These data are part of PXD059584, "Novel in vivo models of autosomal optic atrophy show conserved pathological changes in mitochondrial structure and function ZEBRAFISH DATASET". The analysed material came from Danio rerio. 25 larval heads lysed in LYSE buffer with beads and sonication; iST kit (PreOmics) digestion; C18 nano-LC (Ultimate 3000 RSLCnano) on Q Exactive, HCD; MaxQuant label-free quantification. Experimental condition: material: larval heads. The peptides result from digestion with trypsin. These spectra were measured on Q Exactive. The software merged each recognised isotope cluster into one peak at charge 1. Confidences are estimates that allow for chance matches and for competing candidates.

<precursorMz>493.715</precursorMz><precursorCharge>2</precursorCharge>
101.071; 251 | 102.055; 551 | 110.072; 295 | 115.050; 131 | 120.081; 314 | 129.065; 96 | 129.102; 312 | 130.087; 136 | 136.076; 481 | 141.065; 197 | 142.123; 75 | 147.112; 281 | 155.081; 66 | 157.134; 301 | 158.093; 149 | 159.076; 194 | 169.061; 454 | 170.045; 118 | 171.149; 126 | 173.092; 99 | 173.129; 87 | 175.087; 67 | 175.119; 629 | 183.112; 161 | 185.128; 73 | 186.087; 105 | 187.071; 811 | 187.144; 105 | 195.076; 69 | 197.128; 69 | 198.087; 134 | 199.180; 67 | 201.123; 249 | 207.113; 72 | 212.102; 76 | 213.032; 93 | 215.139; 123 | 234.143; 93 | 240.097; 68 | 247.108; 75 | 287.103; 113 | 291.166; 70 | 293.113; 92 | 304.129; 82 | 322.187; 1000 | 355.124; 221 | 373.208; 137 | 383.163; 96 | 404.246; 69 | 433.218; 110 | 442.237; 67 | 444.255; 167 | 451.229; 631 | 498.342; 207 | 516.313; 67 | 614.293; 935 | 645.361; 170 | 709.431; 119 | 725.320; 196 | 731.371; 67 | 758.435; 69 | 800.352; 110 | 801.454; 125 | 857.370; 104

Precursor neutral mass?
Using (m/z − 1.00728) × 2, the mass is 985.415 Da.

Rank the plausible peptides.
EGGEYEFR (confidence 0.99)

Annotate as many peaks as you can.
mz,ion
175.119,y1
322.187,y2
451.229,y3
614.293,y4
800.352,y6
857.370,y7
187.071,b2
158.093,y1-17
433.218,y3-18
725.320,y5-18
169.061,b2-18
355.124,b4-18
102.055,a1
159.076,a2
115.050,int(GG)
293.113,int(EY)
120.081,immonium F
136.076,immonium Y

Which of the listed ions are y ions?
y1, y2, y3, y4, y6 and y7.

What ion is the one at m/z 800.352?
The annotation at m/z 800.352 is y6, which stands for the last 6 residues (GEYEFR), charge 1+.

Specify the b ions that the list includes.
b2.

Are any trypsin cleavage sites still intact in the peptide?
None.